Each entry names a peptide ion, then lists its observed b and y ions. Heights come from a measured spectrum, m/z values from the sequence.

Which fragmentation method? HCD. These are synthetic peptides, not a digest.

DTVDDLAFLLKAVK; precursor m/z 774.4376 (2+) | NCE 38
147.113 | 15% y1; 217.082 | 21% b2; 246.181 | 4% y2; 316.150 | 100% b3
317.218 | 9% y3; 431.177 | 7% b4; 445.313 | 12% y4; 546.204 | 5% b5
558.397 | 10% y5; 671.481 | 7% y6; 818.550 | 15% y7; 889.587 | 14% y8
1002.671 | 5% y9; 1117.698 | 7% y10; 1232.725 | 11% y11

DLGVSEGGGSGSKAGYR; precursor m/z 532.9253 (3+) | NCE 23
175.119 | 1% y1; 229.118 | 13% b2; 286.140 | 18% b3; 369.698 | 1% y7²⁺
385.208 | 8% b4; 395.204 | 1% y3; 413.214 | 1% y8²⁺; 441.725 | 1% y9²⁺
466.241 | 1% y4; 470.236 | 2% y10²⁺; 472.240 | 1% b5; 498.746 | 12% y11²⁺
563.268 | 11% y12²⁺; 594.336 | 1% y5; 601.283 | 1% b6; 606.784 | 100% y13²⁺
656.318 | 11% y14²⁺; 684.829 | 100% y15²⁺; 738.389 | 1% y7; 825.421 | 1% y8
882.443 | 1% y9; 939.464 | 1% y10; 996.486 | 1% y11; 1125.528 | 1% y12

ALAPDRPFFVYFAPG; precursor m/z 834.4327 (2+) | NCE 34
173.092 | 100% y2; 185.128 | 8% b2; 244.129 | 9% y3; 256.166 | 3% b3
508.272 | 3% b9²⁺; 557.806 | 4% b10²⁺; 624.346 | 3% b6; 639.338 | 1% b11²⁺
868.468 | 2% b8; 1015.536 | 8% b9; 1114.604 | 18% b10; 1200.620 | 1% y10
1277.668 | 13% b11; 1412.700 | 1% y12; 1424.736 | 6% b12; 1495.773 | 14% b13